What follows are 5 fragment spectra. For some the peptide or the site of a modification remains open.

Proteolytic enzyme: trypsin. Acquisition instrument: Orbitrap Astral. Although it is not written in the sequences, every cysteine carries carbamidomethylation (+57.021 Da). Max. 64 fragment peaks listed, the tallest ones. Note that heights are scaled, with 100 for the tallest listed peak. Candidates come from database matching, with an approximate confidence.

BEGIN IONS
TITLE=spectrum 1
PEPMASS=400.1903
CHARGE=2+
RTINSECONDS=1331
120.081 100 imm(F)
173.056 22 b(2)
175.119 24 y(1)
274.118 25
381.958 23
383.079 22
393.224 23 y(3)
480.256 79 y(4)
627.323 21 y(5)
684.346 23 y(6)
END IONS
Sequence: DGFSAFR
Match confidence: good
Could also be: nothing close

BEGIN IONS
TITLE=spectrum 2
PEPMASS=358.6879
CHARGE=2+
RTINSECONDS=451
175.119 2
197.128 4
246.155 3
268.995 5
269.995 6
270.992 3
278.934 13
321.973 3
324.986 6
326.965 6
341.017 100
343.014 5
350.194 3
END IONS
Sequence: unknown

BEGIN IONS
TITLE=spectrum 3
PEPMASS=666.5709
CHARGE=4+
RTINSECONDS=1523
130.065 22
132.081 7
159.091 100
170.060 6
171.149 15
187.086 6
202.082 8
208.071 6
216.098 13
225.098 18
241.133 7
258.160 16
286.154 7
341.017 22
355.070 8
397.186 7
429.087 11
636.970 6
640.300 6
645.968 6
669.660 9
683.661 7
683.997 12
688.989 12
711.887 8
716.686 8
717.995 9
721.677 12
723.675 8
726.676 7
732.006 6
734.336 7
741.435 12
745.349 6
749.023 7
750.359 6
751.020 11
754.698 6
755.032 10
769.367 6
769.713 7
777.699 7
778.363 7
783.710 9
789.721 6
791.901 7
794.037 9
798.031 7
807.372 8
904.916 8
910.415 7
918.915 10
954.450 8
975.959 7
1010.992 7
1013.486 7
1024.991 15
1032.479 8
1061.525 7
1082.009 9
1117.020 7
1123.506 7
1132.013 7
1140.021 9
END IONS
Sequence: none found

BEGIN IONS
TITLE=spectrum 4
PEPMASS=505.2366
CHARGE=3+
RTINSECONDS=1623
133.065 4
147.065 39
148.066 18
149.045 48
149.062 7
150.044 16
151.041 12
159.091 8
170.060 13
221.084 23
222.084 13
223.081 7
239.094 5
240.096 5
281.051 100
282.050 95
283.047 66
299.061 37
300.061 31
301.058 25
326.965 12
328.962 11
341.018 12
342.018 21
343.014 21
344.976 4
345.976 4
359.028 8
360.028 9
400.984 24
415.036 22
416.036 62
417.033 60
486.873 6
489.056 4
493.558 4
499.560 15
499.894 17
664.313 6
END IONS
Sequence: no reliable match

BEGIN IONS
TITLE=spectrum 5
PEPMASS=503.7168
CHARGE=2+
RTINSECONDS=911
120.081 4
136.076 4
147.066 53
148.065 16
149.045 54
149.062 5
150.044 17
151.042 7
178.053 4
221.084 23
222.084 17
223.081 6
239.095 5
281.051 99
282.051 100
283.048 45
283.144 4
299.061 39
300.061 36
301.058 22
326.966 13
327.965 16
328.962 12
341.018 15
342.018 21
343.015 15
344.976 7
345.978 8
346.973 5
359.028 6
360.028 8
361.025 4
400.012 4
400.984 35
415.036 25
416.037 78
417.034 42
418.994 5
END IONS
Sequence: unknown